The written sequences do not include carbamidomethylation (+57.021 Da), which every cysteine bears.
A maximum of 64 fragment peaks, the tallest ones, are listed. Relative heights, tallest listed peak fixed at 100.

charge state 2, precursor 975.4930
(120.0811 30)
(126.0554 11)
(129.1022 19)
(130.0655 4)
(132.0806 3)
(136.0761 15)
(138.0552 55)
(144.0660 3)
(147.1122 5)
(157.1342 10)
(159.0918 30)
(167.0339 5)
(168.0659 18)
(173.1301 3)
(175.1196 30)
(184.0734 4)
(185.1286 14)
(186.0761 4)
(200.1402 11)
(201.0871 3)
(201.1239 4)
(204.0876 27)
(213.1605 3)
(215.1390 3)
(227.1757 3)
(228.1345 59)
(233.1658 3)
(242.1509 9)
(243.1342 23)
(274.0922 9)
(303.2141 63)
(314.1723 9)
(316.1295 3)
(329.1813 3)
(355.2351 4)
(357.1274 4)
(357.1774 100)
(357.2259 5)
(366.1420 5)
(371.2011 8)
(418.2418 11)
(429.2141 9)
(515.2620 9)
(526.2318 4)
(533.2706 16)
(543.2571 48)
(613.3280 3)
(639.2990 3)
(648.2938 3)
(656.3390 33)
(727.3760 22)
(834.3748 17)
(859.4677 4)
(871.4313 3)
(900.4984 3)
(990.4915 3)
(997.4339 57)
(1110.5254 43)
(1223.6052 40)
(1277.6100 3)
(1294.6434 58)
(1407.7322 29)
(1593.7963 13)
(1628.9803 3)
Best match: (carb)-ALEWLALIYWDDDKR
Assignment confidence: probable, 85%
Molecular formula: C91H132N22O26
Mass error: +1.6 ppm
Share of listed intensity explained: 73%
Bond coverage: 13 of 14
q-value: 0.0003
Protein match: Immunoglobulin heavy variable 2-5 (IGHV2-5, P01817)
Protein positions: 65-79
Measured neutral mass: 1948.971 Da
Order taken from the database: A1-L2
Assigned peaks: 136.0761 is Imm-Y; 157.1342 is internal LA-28; 159.0918 is Imm-W; 175.1196 is y1; 185.1286 is internal LA; 200.1402 is a2; 215.1390 is internal LE-28; 227.1757 is internal LI; 228.1345 is b2; 243.1342 is internal LE; 303.2141 is y2; 316.1295 is internal EW; 329.1813 is a3; 357.1774 is b3; 418.2418 is y3; 429.2141 is internal LEW; 515.2620 is y4-18; 533.2706 is y4; 543.2571 is b4; 648.2938 is y5; 656.3390 is b5; 727.3760 is b6; 834.3748 is y6; 997.4339 is y7; 1110.5254 is y8; 1223.6052 is y9; 1277.6100 is y10-17; 1294.6434 is y10; 1407.7322 is y11; 1593.7963 is y12

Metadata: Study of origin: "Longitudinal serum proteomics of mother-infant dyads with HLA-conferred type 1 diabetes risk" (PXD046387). The sample analysed here came from Homo sapiens. The sample: material: serum; clinical group: HLA-conferred type 1 diabetes risk. Digested with trypsin. Note that the data were acquired on Q Exactive HF with HCD fragmentation.